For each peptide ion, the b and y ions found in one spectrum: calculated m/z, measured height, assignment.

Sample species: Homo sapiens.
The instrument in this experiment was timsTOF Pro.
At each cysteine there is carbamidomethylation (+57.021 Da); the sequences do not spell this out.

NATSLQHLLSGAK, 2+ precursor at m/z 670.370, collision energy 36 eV
275.171	22	y3
362.203	32	y4
475.287	34	y5
487.251	33	b5
588.372	58	y6
615.310	36	b6
725.430	100	y7
853.489	17	y8
865.453	39	b8
966.573	33	y9
978.537	64	b9
1053.605	50	y10
1065.569	39	b10
1122.590	19	b11
1154.653	62	y11
1193.627	23	b12

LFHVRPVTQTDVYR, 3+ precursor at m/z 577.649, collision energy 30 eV
398.219	26	b3
437.251	33	y3
475.782	37	b8²⁺
497.287	3	b4
539.811	39	b9²⁺
590.335	48	b10²⁺
617.831	58	y10²⁺
647.849	42	b11²⁺
653.325	19	y5
653.388	31	b5
667.365	100	y11²⁺
735.894	78	y12²⁺
781.384	19	y6
809.428	32	y13²⁺
882.432	37	y7
950.557	16	b8
1078.553	31	y9
1078.616	15	b9

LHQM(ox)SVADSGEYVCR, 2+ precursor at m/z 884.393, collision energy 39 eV
251.150	74	b2
335.150	83	y2
379.209	100	b3
526.244	83	b4
613.276	61	b5
712.345	60	b6
783.382	48	b7
870.377	58	y7
898.409	59	b8
985.404	57	y8
1056.442	78	y9
1155.510	46	y10
1242.542	70	y11
1517.636	69	y13

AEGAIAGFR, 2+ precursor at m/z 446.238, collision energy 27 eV
329.146	22	b4
379.209	14	y3
442.230	10	b5
450.246	31	y4
563.330	45	y5
634.367	8	y6
691.389	100	y7
820.431	17	y8

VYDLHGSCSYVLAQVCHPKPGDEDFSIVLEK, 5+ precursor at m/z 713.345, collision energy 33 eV
263.139	66	b2
276.155	48	y2
386.685	100	b7²⁺
591.748	74	b10²⁺
674.835	54	y12²⁺
688.424	57	y6
738.883	62	y13²⁺
787.409	76	y14²⁺
855.938	68	y15²⁺
932.393	33	b8
935.954	77	y16²⁺
1019.425	53	b9
1085.036	65	y19²⁺
1141.578	74	y20²⁺
1182.488	45	b10
1573.811	61	y14